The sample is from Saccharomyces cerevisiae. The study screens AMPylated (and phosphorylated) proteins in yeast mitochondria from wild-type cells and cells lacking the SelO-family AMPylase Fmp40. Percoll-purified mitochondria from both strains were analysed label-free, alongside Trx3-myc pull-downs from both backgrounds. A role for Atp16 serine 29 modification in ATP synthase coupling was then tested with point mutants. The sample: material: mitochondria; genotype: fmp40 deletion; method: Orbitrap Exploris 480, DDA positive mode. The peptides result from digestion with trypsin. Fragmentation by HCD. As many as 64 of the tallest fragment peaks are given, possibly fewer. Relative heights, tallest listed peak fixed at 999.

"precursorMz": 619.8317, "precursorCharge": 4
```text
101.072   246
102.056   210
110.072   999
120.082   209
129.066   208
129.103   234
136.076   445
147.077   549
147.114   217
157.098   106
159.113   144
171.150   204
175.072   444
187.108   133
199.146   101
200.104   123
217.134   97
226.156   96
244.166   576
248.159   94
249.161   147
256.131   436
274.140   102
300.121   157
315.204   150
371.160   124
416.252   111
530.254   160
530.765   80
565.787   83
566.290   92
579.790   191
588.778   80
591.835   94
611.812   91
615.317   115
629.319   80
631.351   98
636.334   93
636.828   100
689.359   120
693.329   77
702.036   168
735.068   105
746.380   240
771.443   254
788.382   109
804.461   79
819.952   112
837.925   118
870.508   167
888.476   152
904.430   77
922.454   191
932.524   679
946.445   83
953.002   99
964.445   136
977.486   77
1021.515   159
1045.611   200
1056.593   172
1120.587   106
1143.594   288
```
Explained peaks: 147.114 y1 +K; 244.166 y2 +P; 315.204 y3 +A; 416.252 y4 +T; 804.461 y7 +FQI; 932.524 y9 +GA; 1045.611 y10 +I; 591.835 y11^2 +H; 819.952 y16^2; 888.476 y17^2 +H; 953.002 y18^2 +E; 702.036 y20^3 +AQ; 735.068 y21^3 +V; 175.072 b2 +SS; 274.140 b3 +V; 129.103 y1-H2O; 226.156 y2-H2O; 256.131 b3-H2O; 147.077 a2; 129.066 internal GA; 159.113 internal SV-CO; 171.150 internal VV-CO; 187.108 internal SV; 199.146 internal VV; 200.104 internal AQ; 101.072 imm(Q); 102.056 imm(E); 110.072 imm(H); 120.082 imm(F)
Assignment: SSVVAQEHGGITQHIGAFQITAPK - 99%
Formula: C109H174N32O34
Calculated mass: 2475.2870 Da
Share of listed intensity explained: 60%
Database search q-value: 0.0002
Source protein: Translation initiation factor IF-2, mitochondrial (IFM1, P25038)
Species: Saccharomyces cerevisiae
Order not fixed by the main ion series: A5-Q6, G9-Q13, G16-A17, F18-I20